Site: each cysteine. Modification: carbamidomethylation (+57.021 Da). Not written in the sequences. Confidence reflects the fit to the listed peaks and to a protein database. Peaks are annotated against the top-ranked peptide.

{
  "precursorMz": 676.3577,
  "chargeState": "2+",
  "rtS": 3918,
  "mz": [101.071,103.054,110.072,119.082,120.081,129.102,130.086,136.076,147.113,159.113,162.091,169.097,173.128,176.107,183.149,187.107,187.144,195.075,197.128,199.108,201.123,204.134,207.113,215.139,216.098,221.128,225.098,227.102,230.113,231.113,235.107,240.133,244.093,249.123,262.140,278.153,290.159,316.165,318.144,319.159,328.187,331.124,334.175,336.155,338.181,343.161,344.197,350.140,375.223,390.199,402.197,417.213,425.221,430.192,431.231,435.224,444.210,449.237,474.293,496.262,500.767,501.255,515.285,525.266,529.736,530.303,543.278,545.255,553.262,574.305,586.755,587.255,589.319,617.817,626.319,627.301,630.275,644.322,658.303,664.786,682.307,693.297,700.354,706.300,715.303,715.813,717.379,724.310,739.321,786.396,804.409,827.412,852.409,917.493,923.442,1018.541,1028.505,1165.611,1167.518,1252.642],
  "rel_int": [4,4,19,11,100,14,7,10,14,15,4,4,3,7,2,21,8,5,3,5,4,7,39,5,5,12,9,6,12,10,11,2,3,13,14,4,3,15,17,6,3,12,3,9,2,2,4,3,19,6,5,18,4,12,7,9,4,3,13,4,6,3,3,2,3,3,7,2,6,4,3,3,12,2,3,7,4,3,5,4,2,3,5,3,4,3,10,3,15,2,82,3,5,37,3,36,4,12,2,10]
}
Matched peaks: 147.11 = y1 +K, 262.14 = y2 +D, 375.22 = y3 +L, 474.29 = y4 +V, 589.32 = y5 +D, 717.38 = y6 +Q, 804.41 = y7 +S, 917.49 = y8 +I, 1018.54 = y9 +T, 1165.61 = y10 +F, 1252.64 = y11 +S, 187.11 = b2 +VS, 334.18 = b3 +F, 435.22 = b4 +T, 129.10 = y1-H2O, 130.09 = y1-NH3, 700.35 = y6-NH3, 786.40 = y7-H2O, 500.77 = y9-H2O²⁺, 501.26 = y9-NH3²⁺, 574.31 = y10-H2O²⁺, 617.82 = y11-H2O²⁺, 169.10 = b2-H2O, 316.17 = b3-H2O, 417.21 = b4-H2O, 159.11 = a2, 173.13 = int. IS-CO, 187.14 = int. TI-CO, 197.13 = int. TI-H2O, 201.12 = int. IS, 207.11 = int. SF-CO, 215.14 = int. TI, 216.10 = int. SQ, 221.13 = int. FT-CO, 231.11 = int. FT-H2O, 235.11 = int. SF, 244.09 = int. QD, 249.12 = int. FT, 318.14 = int. SFT-H2O, 328.19 = int. DVL, 331.12 = int. SQD, 336.16 = int. SFT, 343.16 = int. QDV, 430.19 = int. SQDV, 444.21 = int. ISQD, 449.24 = int. SFTI, 101.07 = imm. Q, 120.08 = imm. F
Shortlist:
#1 VSFTISQDVLDK	99%
Modified residues: none | Formula: C60H98N14O21 | Calculated monoisotopic mass: 1350.7031 Da | Explained intensity: 72% | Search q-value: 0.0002 | From protein: Putative lipoprotein (PBR_1095, D8E006) | Stretches of unproven order: none
Further peaks fit a co-eluting peptide: TQFDQKLDEAIGEYADGK/3 at m/z 676.65, with 204.13 = y2, 230.11 = b2, 319.16 = y3, 390.20 = y4, 553.26 = y5, 682.31 = y6, 739.32 = y7, 852.41 = y8, 923.44 = y9, 1167.52 = y11

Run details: organism=Segatella baroniae B14. Sample conditions: strain: B14; material: cells; medium: M2-B. Proteins were cut into peptides with trypsin. Fragmentation was carried out by HCD, with Q Exactive HF as the instrument.